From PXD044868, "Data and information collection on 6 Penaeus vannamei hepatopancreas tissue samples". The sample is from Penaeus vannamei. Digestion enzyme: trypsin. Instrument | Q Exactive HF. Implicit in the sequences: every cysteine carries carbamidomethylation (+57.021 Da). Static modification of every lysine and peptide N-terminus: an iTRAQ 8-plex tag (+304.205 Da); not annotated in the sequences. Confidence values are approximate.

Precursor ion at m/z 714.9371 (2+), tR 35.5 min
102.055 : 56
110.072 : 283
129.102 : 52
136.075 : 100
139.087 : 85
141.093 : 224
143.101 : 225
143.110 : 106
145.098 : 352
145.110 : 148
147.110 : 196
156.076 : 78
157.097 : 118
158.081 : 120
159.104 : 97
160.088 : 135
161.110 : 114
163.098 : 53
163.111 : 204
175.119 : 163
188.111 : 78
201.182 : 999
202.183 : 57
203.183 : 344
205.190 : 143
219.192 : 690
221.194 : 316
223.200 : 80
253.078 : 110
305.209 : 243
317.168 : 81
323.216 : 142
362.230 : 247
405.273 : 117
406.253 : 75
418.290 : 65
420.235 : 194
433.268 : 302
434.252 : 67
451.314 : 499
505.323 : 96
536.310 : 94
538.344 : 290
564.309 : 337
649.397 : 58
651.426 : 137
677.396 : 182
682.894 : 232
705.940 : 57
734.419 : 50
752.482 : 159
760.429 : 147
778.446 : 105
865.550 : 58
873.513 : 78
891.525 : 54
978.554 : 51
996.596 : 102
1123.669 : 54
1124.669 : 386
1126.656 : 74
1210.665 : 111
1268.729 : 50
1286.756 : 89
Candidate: GAMITISK
Match probability: 0.99
Next best: none found
Modifications: only the fixed ones
Monoisotopic mass: 1427.8631 Da
Precursor error: -2.4 ppm
Cleavages seen: 7 of 7
From protein: Putative poly(RC)-binding protein 3 isoform X1 (C7M84_000177, A0A3R7PYJ5)
Organism: Penaeus vannamei
Observed mass: 1427.860 Da
Specificity: one end was not made by the enzyme
Residues the ladder does not order: none
Fragment assignments:
451.31	y1
564.31	b3
433.27	b2
538.34	y2
362.23	b1
305.21	intact tag
677.40	b4
752.48	y4
760.43	b5-H2O
651.43	y3
405.27	a2
778.45	b5
996.60	y6
536.31	a3
873.51	b6-H2O
649.40	a4
865.55	y5
705.94	prec-H2O^2
891.53	b6
978.55	b7